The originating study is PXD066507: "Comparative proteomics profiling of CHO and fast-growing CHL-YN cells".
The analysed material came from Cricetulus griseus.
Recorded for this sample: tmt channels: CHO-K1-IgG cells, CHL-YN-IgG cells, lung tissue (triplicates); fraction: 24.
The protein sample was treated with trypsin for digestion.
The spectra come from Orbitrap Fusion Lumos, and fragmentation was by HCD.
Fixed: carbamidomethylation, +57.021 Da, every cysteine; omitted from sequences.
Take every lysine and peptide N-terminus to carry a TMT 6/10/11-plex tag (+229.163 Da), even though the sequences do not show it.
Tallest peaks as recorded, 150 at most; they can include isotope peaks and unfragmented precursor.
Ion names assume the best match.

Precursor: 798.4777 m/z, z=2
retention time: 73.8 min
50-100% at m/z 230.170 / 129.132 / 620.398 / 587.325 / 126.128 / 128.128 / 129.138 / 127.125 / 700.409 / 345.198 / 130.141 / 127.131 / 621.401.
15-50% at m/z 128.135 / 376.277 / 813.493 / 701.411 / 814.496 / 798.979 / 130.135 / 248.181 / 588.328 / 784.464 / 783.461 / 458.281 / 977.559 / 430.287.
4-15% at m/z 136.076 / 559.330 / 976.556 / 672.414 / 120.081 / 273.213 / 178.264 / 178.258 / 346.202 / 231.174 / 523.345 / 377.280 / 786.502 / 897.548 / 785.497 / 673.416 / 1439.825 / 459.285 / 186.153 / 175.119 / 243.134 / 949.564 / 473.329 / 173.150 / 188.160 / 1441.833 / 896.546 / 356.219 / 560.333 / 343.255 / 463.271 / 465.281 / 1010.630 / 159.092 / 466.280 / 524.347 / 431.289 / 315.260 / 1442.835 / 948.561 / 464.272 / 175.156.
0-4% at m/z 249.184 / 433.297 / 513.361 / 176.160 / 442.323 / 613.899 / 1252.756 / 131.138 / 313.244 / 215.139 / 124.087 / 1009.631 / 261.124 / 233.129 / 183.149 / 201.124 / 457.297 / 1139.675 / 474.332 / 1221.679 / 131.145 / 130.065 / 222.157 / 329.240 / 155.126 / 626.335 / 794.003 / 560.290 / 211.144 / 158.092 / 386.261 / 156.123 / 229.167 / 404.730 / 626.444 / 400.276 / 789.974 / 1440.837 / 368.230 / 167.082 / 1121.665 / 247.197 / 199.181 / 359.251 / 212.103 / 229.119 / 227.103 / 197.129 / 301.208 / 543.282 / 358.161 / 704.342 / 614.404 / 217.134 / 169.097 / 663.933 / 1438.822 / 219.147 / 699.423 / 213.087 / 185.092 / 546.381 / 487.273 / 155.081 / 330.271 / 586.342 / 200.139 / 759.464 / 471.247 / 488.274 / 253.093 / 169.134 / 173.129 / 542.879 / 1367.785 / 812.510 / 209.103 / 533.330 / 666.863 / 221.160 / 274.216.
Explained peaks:
376.277  y1 +K
523.345  y2 +F
620.398  y3 +P
783.461  y4 +Y
896.546  y5 +L
1009.631  y6 +L
345.198  b1 +D
458.281  b2 +I
587.325  b3 +E
700.409  b4 +L
813.493  b5 +L
976.556  b6 +Y
359.251  y1-NH3
430.287  a2
559.330  a3
672.414  a4
785.497  a5
948.561  a6
215.139  int IE-CO
233.129  int YP-CO
243.134  int IE
261.124  int YP
356.219  int IEL
120.081  F immonium
136.076  Y immonium
230.170  intact tag
126.128  reporter
127.125  reporter
127.131  reporter
128.128  reporter
128.135  reporter
129.132  reporter
129.138  reporter
130.135  reporter
130.141  reporter
131.138  reporter
131.145  reporter
231.174  intact tag isotope
346.202  b1 isotope
377.280  y1 isotope
431.289  a2 isotope
459.285  b2 isotope
524.347  y2 isotope
560.333  a3 isotope
588.328  b3 isotope
621.401  y3 isotope
673.416  a4 isotope
701.411  b4 isotope
814.496  b5 isotope
Top candidate: DIELLYPFK
Reliability: 0.99
Other contenders: none found
Molecular formula: C72[13C]8H124N12[15N]2O19; Calculated mass: 1594.9376 Da; Bond coverage: 8 of 8; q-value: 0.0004; Measured neutral mass: 1594.941 Da; Residues the ladder does not order: none